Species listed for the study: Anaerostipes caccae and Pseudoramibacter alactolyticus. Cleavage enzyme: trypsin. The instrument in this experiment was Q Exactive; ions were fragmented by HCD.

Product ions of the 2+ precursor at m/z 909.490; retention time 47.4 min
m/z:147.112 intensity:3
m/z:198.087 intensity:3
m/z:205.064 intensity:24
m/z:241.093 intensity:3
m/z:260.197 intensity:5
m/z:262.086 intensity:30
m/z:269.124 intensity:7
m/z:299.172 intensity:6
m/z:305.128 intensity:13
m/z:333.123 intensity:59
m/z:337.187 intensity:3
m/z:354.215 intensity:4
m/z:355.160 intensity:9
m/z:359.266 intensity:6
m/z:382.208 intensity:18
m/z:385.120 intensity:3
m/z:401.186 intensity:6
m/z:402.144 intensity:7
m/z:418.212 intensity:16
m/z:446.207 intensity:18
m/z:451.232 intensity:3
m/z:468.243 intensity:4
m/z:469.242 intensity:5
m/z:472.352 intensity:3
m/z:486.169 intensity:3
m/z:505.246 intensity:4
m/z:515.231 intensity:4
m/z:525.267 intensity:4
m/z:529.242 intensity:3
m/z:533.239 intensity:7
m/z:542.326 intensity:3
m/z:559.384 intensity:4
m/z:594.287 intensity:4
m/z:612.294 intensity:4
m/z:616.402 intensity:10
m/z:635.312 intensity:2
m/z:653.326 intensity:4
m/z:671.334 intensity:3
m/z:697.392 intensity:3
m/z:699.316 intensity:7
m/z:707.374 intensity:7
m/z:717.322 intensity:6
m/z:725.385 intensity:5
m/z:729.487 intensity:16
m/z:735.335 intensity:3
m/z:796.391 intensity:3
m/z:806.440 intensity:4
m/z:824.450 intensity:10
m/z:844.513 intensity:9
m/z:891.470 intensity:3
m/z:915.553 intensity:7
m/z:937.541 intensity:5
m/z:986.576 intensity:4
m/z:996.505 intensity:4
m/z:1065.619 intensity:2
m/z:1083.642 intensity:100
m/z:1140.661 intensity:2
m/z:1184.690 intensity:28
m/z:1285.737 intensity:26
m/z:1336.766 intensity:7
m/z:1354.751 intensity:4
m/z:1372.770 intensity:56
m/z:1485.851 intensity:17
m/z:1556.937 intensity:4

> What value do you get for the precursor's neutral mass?
With 1.00728 as the proton mass, (m/z − 1.00728) × 2 = 1816.965 Da.

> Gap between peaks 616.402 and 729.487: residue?
That is a gap of 113.085, so it matches leucine or isoleucine (L/I) (residue mass 113.084).

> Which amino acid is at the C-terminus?
K, that is, lysine.

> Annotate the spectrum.
m/z 147.112: y(1)
m/z 260.197: y(2)
m/z 359.266: y(3)
m/z 472.352: y(4)
m/z 559.384: y(5)
m/z 616.402: y(6)
m/z 729.487: y(7)
m/z 844.513: y(8)
m/z 915.553: y(9)
m/z 1083.642: y(11)
m/z 542.326: y(11) 2+
m/z 1184.690: y(12)
m/z 1285.737: y(13)
m/z 1372.770: y(14)
m/z 1485.851: y(15)
m/z 205.064: b(2)
m/z 262.086: b(3)
m/z 333.123: b(4)
m/z 446.207: b(5)
m/z 533.239: b(6)
m/z 735.335: b(8)
m/z 1354.751: y(14)-H2O
m/z 198.087: b(3)-CH4SO
m/z 269.124: b(4)-CH4SO
m/z 382.208: b(5)-CH4SO
m/z 469.242: b(6)-CH4SO
m/z 515.231: b(6)-H2O
m/z 671.334: b(8)-CH4SO
m/z 717.322: b(8)-H2O
m/z 305.128: a(4)
m/z 418.212: a(5)
m/z 505.246: a(6)
m/z 299.172: internal GGAL
m/z 355.160: internal PAAD
m/z 468.243: internal PAADL
m/z 525.267: internal PAADLG

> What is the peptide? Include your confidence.
M[+15.9949]GGALSTTPAADLGSIVIK
Certainty: 99%

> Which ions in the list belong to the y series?
y1, y2, y3, y4, y5, y6, y7, y8, y9, y11, y12, y13, y14 and y15.